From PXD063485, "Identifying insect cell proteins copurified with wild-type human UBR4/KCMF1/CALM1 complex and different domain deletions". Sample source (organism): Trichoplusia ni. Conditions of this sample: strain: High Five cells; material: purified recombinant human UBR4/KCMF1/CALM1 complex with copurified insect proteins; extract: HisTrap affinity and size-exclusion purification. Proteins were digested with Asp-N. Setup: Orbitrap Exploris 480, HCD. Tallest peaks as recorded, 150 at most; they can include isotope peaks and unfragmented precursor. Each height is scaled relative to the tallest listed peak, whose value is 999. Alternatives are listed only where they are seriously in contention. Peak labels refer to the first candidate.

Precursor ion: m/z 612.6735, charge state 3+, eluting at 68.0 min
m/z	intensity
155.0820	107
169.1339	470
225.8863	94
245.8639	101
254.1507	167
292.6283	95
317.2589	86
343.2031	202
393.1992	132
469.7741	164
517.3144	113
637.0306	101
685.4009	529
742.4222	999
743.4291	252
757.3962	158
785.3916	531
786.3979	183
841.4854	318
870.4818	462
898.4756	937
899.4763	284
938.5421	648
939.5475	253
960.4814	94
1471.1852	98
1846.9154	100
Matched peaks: 517.3144 is y4+ | 685.4009 is y6+ +PA | 343.2031 is y6++ | 742.4222 is y7+ +G | 841.4854 is y8+ +V | 938.5421 is y9+ +P | 469.7741 is y9++ | 785.3916 is b9+ | 393.1992 is b9++ | 898.4756 is b10+ +I | 757.3962 is a9+ | 870.4818 is a10+ | 155.0820 is internal GP | 254.1507 is internal PVG | 743.4291 is y7+ M+1 | 786.3979 is b9+ M+1 | 899.4763 is b10+ M+1 | 939.5475 is y9+ M+1
Leading candidate: DGGAGRVTAIPVGPAQRLT, 0.90
PTMs: none
Chemical formula: C78H134N26O25
Calculated monoisotopic mass: 1835.0013 Da
Matched intensity: 84%
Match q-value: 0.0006
Source protein: Protein lap4 isoform X1 (LOC113496801, A0A7E5VUW9)
Protein positions: 2254-2272
Organism: Trichoplusia ni
Neutral mass: 1834.999 Da
Cleavage: one end was not made by the enzyme
Residues whose order the peaks leave open: D1-A9, P14-A15, Q16-T19